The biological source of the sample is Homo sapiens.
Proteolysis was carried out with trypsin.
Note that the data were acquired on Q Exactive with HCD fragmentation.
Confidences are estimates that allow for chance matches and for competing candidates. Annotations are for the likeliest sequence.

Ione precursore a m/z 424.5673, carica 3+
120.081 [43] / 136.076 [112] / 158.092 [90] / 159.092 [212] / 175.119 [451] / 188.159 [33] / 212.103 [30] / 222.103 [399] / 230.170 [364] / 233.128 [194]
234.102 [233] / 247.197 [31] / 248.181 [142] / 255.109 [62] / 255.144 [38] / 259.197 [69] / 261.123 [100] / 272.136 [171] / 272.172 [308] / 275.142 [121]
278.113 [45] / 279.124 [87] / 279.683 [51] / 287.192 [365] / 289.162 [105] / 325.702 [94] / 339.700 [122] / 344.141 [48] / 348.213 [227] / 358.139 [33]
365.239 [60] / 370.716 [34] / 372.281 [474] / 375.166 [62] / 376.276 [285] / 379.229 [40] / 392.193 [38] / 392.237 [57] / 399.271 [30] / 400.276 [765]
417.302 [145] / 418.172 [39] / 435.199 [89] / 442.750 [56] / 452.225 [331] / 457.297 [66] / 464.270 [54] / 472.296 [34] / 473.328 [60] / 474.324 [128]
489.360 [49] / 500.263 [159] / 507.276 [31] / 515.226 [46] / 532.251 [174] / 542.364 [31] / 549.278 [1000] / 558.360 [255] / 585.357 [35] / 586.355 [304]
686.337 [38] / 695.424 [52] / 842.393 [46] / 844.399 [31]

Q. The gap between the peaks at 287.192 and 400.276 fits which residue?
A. That is a gap of 113.084, so it matches leucine or isoleucine (L/I) (residue mass 113.084).

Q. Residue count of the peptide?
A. Residue count: 8.

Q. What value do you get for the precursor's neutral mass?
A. Neutral mass: 1270.680 Da; formula: (m/z − 1.00728) × 3.

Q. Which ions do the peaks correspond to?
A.
m/z 175.12: y1 +R
m/z 289.16: y2 +N
m/z 452.23: y3 +Y
m/z 549.28: y4 +P
m/z 275.14: y4++
m/z 686.34: y5 +H
m/z 287.19: b1 +(+229.16)-G
m/z 400.28: b2 +L
m/z 586.36: b3 +W
m/z 158.09: y1-NH3
m/z 272.14: y2-NH3
m/z 435.20: y3-NH3
m/z 532.25: y4-NH3
m/z 259.20: a1
m/z 372.28: a2
m/z 558.36: a3
m/z 233.13: PY-CO internal
m/z 261.12: PY internal
m/z 278.11: YN internal
m/z 375.17: PYN internal
m/z 136.08: Y immonium
m/z 159.09: W immonium
m/z 230.17: intact tag

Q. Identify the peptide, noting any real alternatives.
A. (+229.16)-GLWHPYNR
Probability: 0.99
Lower-ranked matches: none in contention

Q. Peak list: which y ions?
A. y1, y2, y3, y4 and y5.

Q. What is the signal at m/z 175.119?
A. m/z 175.119 is assigned as y1, that is, the last residue (R), charge 1+.

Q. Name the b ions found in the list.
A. b1, b2 and b3.

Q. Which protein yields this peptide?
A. E3 ubiquitin-protein ligase TRIP12 (TRIP12, Q14669), residues 770 to 777.